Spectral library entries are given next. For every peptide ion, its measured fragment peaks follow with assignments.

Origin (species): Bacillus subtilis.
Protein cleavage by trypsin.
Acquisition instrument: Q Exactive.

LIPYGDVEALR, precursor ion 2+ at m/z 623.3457
- 101.070 [2]
- 102.055 [1] imm E
- 110.071 [4]
- 115.086 [2]
- 120.081 [7]
- 129.102 [7]
- 133.085 [2]
- 136.075 [14] imm Y
- 147.113 [5]
- 157.133 [17] internal AL-CO
- 169.096 [2]
- 175.118 [14] y1
- 185.127 [19] internal AL
- 185.163 [2]
- 187.143 [1]
- 199.179 [60] a2
- 201.123 [5]
- 227.174 [15] b2
- 227.639 [1]
- 233.126 [67]
- 237.123 [2]
- 239.092 [2]
- 256.164 [2]
- 258.108 [3]
- 261.123 [27] internal PY
- 288.203 [2] y2
- 317.217 [2]
- 318.140 [5]
- 329.146 [2]
- 359.238 [9] y3
- 371.186 [2]
- 414.230 [1]
- 422.575 [1]
- 433.168 [9] internal PYGD
- 442.228 [2]
- 461.738 [2] y8^2
- 488.279 [9] y4
- 510.262 [100] y9^2
- 510.688 [2]
- 511.257 [10]
- 518.797 [2]
- 519.279 [4]
- 530.306 [4]
- 538.888 [2]
- 587.345 [16] y5
- 613.817 [1]
- 689.378 [8]
- 702.380 [12] y6
- 717.377 [1]
- 732.314 [2]
- 759.400 [97] y7
- 765.348 [2]
- 873.499 [2]
- 922.463 [68] y8
- 923.448 [24]
- 988.527 [3]
- 1002.471 [2] y9-NH3
- 1019.520 [78] y9
- 1021.494 [7]
- 1032.546 [2]
- 1059.565 [5]
- 1060.547 [5]
- 1130.604 [2]
- 1131.579 [2]
Estimated confidence: 0.99

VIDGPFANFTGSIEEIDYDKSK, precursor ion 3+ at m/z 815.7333
- 102.055 [5] imm E
- 120.081 [14] imm F
- 129.102 [6] y1-H2O
- 136.075 [15] imm Y
- 143.117 [15]
- 147.113 [5] y1
- 155.081 [5]
- 171.112 [7]
- 175.118 [11]
- 185.130 [5]
- 185.165 [100] a2
- 186.166 [6] a2 isotope
- 213.158 [35] b2
- 216.096 [15]
- 217.133 [5]
- 242.148 [7]
- 288.203 [16]
- 300.156 [17]
- 328.185 [5] b3
- 355.070 [7]
- 362.234 [5] y3
- 428.210 [19]
- 488.207 [10]
- 640.323 [11] y5
- 660.362 [5]
- 675.374 [6]
- 676.374 [7]
- 706.601 [6]
- 745.383 [6]
- 745.518 [6]
- 755.346 [17] y6
- 776.393 [6]
- 868.428 [7] y7
- 873.402 [7] y15^2
- 873.916 [6]
- 884.450 [11]
- 885.449 [14]
- 888.481 [17]
- 889.461 [12]
- 908.924 [6] y16^2
- 983.506 [7]
- 987.527 [11]
- 997.462 [11] y8
- 1030.975 [12] y18^2
- 1031.477 [19] y18^2 isotope
- 1059.500 [16] y19^2
- 1088.588 [31]
- 1089.578 [30]
- 1108.505 [6] y9-H2O
- 1117.002 [22] y20^2
- 1117.522 [19]
- 1126.506 [18] y9
- 1131.543 [18]
- 1244.616 [5]
- 1259.704 [14]
- 1383.642 [20] y12
- 1384.668 [7]
- 1484.694 [16] y13
- 1485.672 [11]
- 1486.704 [5]
- 1631.755 [5] y14
- 1632.756 [6] y14 isotope
- 1745.824 [6] y15
- 1746.793 [12]
Estimated confidence: 0.99

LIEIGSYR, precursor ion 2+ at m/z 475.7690
- 102.055 [3] imm E
- 115.086 [1]
- 120.081 [8]
- 129.102 [8]
- 130.049 [1]
- 130.086 [3]
- 131.069 [3]
- 133.085 [52]
- 136.075 [7] imm Y
- 143.117 [4] internal IG-CO
- 147.113 [3]
- 148.060 [1]
- 158.091 [2] y1-NH3
- 159.112 [1]
- 171.113 [3] internal IG
- 173.128 [1]
- 175.118 [14] y1
- 177.111 [23]
- 187.143 [1]
- 197.128 [6]
- 199.179 [92] a2
- 199.200 [1]
- 201.123 [2]
- 208.976 [1]
- 215.138 [8] internal IE-CO
- 221.136 [2]
- 227.175 [28] b2
- 229.116 [1]
- 239.145 [2]
- 240.130 [1]
- 243.134 [7] internal IE
- 248.159 [1]
- 258.144 [1] internal IGS
- 283.174 [3]
- 305.180 [3]
- 321.155 [1] y2-NH3
- 322.184 [3]
- 327.201 [1]
- 329.180 [2]
- 338.181 [1] y2
- 356.215 [8] b3
- 376.216 [3]
- 403.966 [2]
- 425.209 [3] y3
- 435.273 [5]
- 446.270 [1]
- 457.282 [2]
- 459.276 [9]
- 465.212 [3] y4-NH3
- 482.166 [2]
- 482.236 [31] y4
- 534.338 [1]
- 595.321 [37] y5
- 596.315 [9]
- 706.358 [10] y6-H2O
- 707.333 [5] y6-NH3
- 724.357 [100] y6
- 724.466 [1]
- 742.343 [3]
- 837.441 [12] y7
Estimated confidence: 0.99